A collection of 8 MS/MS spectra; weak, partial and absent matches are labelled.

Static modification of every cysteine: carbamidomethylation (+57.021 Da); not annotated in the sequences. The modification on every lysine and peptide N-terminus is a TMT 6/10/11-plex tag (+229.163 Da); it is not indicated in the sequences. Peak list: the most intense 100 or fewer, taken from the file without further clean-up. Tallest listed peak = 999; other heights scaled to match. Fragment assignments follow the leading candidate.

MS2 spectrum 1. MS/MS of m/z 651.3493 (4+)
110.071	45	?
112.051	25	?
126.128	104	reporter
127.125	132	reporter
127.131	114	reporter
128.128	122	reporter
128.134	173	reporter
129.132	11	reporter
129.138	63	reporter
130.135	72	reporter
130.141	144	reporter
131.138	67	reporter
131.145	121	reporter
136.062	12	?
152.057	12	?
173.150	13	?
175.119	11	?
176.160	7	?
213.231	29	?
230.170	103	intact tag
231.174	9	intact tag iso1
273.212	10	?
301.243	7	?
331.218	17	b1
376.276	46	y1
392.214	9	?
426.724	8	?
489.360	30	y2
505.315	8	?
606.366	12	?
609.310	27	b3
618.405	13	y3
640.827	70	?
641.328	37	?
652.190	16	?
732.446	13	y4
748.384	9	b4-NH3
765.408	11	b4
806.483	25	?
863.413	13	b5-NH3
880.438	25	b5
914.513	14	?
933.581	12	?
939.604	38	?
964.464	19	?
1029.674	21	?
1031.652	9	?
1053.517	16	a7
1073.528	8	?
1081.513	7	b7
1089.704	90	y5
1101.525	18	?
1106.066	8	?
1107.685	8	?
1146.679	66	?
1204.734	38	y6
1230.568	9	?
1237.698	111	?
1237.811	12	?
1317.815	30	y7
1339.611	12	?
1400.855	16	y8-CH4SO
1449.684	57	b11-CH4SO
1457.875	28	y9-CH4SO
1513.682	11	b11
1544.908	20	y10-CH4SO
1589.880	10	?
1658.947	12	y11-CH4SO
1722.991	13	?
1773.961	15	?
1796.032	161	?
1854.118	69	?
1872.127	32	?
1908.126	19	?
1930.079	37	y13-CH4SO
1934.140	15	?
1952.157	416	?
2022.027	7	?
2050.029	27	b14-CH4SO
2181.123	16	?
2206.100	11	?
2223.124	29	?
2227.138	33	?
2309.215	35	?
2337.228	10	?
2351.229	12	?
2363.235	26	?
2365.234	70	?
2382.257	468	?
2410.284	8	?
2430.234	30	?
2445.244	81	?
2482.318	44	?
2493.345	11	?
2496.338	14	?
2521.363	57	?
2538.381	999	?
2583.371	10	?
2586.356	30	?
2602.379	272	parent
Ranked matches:
* TYDRDNSGM[Oxidation]IDKNELK, good, 90%
Monoisotopic mass: 2601.3677 Da
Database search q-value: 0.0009

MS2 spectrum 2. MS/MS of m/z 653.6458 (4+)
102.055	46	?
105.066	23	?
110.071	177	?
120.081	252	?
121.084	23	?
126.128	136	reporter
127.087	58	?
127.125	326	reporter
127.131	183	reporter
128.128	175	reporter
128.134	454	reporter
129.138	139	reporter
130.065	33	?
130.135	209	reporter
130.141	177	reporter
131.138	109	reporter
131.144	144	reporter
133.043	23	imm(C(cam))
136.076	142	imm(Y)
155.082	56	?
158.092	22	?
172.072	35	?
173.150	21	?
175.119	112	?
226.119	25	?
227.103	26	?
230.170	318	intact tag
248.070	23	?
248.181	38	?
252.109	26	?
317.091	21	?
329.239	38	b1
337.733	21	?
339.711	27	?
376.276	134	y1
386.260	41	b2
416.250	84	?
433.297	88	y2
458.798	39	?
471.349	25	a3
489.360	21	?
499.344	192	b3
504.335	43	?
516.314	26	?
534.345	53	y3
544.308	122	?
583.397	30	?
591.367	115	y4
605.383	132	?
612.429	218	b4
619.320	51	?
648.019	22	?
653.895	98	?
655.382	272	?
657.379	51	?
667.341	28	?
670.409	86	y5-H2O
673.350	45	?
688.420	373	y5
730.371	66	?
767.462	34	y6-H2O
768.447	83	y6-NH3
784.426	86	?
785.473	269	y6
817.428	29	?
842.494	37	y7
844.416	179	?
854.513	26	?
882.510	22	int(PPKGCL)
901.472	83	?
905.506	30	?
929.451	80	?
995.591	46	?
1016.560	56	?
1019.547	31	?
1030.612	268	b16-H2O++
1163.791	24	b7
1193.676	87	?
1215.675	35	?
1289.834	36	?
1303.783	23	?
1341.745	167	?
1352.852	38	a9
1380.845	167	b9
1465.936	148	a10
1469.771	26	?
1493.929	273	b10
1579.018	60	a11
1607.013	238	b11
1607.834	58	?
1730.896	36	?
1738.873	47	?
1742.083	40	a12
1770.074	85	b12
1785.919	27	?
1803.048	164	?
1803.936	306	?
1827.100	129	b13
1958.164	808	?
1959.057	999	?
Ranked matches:
* VGIIPPKGCLLYGPPGTGK, firm, 99%
Monoisotopic mass: 2610.5540 Da
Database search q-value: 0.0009

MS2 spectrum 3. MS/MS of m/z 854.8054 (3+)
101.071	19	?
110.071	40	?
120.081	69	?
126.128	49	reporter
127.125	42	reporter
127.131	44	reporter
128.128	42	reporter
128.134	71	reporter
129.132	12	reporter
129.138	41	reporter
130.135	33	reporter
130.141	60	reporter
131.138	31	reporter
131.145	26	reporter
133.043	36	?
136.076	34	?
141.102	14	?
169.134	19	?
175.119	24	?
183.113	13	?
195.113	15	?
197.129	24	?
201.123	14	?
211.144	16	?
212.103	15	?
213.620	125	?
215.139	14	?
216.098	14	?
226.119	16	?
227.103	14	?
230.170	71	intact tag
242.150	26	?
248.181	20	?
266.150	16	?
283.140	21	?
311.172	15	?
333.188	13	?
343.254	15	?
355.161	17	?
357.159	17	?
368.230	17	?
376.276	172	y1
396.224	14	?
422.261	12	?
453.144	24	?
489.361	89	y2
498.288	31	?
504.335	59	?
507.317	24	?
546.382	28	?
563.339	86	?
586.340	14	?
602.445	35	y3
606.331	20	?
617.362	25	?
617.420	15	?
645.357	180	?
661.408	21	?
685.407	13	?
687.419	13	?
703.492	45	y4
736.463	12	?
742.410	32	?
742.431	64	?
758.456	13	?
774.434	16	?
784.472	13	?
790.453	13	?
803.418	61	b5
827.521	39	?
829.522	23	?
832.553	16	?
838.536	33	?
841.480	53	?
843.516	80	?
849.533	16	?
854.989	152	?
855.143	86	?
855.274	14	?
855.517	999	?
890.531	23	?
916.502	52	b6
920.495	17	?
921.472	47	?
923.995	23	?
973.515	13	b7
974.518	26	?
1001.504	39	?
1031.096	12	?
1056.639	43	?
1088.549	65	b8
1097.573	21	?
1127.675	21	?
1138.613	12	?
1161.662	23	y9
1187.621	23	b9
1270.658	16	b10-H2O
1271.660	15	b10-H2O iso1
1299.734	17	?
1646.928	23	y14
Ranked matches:
* MLVDDIGDVTITNDGATILK, firm, 99%
Monoisotopic mass: 2561.4028 Da
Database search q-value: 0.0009

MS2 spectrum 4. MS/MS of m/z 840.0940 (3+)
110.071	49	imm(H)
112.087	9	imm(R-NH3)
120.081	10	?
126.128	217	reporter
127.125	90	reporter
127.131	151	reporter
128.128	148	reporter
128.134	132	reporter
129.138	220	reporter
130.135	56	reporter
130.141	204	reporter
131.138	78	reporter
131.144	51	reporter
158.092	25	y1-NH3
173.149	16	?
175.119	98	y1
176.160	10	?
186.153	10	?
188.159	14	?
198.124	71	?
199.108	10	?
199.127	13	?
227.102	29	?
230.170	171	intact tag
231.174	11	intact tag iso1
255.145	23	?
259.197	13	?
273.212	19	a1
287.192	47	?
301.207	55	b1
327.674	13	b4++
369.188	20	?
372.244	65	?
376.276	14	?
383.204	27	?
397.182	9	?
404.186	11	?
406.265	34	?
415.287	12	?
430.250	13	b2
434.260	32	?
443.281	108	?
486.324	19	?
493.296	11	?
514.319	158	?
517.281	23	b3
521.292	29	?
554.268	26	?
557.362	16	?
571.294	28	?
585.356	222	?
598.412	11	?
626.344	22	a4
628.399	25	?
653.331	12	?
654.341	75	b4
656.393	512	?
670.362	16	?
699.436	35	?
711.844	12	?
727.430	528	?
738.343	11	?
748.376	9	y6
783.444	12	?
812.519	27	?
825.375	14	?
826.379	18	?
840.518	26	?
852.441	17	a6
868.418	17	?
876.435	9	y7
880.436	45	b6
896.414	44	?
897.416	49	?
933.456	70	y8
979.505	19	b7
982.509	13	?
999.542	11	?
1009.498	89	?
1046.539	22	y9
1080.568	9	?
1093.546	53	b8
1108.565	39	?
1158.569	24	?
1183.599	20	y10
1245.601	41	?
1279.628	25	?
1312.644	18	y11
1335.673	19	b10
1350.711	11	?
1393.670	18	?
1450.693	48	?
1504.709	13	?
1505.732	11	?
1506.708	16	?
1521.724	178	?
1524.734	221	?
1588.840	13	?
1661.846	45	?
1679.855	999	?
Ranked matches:
* AESHPEVNIEHLGQVVQCSR, good, 90%
Monoisotopic mass: 2517.2597 Da
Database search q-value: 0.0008

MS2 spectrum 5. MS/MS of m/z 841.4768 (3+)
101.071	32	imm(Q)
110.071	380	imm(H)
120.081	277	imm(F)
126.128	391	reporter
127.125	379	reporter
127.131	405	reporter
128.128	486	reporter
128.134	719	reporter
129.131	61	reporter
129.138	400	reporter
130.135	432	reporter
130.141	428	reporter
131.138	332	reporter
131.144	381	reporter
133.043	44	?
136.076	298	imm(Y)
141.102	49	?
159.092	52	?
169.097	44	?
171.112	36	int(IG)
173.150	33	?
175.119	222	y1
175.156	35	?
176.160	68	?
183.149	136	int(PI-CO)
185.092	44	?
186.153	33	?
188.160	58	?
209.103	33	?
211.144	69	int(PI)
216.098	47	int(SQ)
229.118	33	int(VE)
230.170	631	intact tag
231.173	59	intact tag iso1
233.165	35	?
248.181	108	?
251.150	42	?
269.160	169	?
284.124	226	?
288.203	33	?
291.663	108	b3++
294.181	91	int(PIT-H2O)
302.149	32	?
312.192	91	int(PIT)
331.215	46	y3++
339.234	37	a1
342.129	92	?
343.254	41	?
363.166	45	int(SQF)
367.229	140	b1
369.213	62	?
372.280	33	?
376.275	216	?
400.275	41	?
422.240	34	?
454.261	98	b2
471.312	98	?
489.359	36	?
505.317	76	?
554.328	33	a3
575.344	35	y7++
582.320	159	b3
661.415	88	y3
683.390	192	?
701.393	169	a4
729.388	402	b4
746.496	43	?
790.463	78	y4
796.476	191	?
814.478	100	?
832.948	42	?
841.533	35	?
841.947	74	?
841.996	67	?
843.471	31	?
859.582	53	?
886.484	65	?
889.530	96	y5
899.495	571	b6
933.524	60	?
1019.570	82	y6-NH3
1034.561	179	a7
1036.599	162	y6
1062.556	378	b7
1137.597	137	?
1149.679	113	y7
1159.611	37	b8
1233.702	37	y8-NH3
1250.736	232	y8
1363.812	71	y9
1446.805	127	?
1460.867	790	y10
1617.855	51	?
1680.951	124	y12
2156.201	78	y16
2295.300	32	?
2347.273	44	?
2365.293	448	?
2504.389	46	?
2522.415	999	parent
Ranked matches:
* HSQFIGYPITLFVEKER, firm, 99%
Monoisotopic mass: 2521.4099 Da
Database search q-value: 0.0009

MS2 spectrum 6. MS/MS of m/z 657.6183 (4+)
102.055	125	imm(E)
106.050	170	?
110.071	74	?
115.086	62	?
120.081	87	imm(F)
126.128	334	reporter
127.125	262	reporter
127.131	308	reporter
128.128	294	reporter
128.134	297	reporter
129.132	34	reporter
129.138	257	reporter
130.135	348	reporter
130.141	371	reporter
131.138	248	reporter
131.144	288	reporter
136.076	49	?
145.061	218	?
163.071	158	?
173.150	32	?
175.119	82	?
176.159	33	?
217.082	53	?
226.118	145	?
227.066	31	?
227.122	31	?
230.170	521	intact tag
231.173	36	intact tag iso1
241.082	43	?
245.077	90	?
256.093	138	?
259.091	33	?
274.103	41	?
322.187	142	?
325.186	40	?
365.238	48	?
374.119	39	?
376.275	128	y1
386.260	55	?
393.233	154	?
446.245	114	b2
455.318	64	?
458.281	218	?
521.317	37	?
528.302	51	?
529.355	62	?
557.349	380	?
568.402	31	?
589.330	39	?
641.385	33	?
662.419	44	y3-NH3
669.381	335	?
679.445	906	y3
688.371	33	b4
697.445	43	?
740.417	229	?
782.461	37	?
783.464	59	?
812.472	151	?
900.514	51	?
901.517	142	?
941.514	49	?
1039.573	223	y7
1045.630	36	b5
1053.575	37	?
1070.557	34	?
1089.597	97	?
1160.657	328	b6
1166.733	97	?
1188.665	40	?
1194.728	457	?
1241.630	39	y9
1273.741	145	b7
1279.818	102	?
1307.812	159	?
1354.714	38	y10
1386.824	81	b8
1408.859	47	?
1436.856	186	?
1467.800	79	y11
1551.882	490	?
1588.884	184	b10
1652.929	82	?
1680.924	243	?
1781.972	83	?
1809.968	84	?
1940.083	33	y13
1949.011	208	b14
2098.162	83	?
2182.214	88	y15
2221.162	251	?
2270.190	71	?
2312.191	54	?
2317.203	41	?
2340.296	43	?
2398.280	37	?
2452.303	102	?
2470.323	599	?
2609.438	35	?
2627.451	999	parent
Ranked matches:
* TDLEKDIISDTSGDFRK, firm, 99%
Monoisotopic mass: 2626.4422 Da
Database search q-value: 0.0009

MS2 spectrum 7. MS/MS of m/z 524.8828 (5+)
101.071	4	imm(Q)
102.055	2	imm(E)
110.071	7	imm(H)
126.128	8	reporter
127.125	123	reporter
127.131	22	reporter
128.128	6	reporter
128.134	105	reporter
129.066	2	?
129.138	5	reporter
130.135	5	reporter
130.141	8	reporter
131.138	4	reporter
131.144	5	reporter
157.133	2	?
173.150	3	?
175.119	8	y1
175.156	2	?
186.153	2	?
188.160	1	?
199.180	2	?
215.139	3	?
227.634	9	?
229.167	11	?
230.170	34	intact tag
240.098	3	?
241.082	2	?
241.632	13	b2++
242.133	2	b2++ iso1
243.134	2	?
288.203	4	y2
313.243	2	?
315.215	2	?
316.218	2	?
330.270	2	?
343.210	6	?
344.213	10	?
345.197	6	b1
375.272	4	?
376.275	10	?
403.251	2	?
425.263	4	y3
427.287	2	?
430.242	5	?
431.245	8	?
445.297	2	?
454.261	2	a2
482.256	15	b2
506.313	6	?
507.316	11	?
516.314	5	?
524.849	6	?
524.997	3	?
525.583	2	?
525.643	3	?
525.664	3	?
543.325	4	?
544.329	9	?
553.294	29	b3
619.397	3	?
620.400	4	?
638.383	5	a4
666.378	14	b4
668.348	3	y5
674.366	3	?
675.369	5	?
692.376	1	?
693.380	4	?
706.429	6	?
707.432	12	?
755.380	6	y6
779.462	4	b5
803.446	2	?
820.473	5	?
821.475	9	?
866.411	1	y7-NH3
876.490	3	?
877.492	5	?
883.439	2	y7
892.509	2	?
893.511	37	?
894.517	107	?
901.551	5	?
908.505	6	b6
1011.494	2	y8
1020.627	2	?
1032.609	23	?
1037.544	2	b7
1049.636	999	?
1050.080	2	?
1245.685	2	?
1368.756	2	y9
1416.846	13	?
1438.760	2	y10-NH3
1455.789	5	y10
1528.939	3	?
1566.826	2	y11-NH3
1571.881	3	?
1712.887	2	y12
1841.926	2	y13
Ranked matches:
* DHALLEEQSKQQSNEHLR, tentative, 60%

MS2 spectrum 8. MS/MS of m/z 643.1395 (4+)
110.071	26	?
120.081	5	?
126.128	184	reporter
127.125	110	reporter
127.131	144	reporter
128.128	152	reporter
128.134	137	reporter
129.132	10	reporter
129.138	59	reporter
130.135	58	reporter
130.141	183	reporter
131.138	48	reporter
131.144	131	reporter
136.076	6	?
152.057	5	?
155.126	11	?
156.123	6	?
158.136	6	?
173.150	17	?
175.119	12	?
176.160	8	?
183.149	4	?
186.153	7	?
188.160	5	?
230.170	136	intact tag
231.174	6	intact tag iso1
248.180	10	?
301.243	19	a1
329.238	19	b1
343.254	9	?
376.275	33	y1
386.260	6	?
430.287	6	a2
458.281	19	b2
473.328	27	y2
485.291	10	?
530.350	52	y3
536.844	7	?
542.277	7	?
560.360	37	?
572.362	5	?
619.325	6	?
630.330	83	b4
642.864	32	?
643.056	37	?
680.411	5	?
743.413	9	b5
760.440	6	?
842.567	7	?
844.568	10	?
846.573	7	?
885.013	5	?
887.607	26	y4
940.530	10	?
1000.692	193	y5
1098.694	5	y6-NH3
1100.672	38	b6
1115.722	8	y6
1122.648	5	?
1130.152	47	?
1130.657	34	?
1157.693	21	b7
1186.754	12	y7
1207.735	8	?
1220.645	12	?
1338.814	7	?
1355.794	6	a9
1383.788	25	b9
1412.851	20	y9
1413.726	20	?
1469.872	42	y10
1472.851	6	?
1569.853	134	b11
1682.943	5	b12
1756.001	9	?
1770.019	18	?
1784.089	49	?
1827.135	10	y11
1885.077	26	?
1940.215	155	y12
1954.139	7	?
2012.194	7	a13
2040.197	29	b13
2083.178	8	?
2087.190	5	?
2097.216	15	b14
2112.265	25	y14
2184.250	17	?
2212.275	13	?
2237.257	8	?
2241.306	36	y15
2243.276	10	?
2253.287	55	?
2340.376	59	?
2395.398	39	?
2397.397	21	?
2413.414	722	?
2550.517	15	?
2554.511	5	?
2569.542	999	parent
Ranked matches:
* VEGDLKGPEADIKGPK, firm, 99%
Monoisotopic mass: 2568.5298 Da
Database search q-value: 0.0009

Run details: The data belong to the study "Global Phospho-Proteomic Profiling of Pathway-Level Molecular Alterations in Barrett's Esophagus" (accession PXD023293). Species: Homo sapiens. Proteolysis was carried out with trypsin. Data were collected on Q Exactive HF-X. Fragments with a clear isotope pattern were recalculated as singly charged ions.